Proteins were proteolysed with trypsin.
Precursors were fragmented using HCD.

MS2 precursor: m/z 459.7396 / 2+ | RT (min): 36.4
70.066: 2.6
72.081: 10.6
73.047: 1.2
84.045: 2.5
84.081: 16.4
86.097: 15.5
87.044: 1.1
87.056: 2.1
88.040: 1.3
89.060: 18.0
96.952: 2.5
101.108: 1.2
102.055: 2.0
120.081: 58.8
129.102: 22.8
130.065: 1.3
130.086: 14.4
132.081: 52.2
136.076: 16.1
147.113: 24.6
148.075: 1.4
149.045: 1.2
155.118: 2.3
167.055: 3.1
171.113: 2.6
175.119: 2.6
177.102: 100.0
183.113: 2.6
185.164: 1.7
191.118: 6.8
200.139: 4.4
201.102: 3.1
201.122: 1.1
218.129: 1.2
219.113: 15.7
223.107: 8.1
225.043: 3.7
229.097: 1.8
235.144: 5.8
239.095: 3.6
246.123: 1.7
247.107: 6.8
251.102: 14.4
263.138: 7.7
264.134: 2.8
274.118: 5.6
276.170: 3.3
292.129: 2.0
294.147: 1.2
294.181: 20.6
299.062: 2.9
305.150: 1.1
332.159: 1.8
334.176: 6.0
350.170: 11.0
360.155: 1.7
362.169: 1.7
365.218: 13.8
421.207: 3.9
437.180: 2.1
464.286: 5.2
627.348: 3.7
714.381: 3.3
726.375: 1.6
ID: (cam)-FSYVAFK
Posterior probability: 0.90
Chemical formula: C46H63N9O11
Monoisotopic mass: 917.4647 Da
Precursor error: -0.1 ppm
Observed mass: 917.465 Da
Residues the ladder does not order: none
Peak identities: a1 = 177.102, imm(F) = 120.081, y1 = 147.113, y1-H2O = 129.102, y2 = 294.181, imm(K-NH3) = 84.081, imm(Y) = 136.076, internal AF = 219.113, internal SY = 251.102, y1-NH3 = 130.086, y3 = 365.218, internal SYV = 350.170, imm(V) = 72.081, internal SY-CO = 223.107, internal YV = 263.138, internal AF-CO = 191.118, internal YVA = 334.176, internal YV-CO = 235.144, b2-H2O = 274.118, y4 = 464.286, internal SYVA = 421.207, y5 = 627.348, y2-H2O = 276.170, y6 = 714.381, a2 = 264.134, internal VA = 171.113, b3-H2O = 437.180, b2 = 292.129, internal SYV-H2O = 332.159, imm(K) = 101.108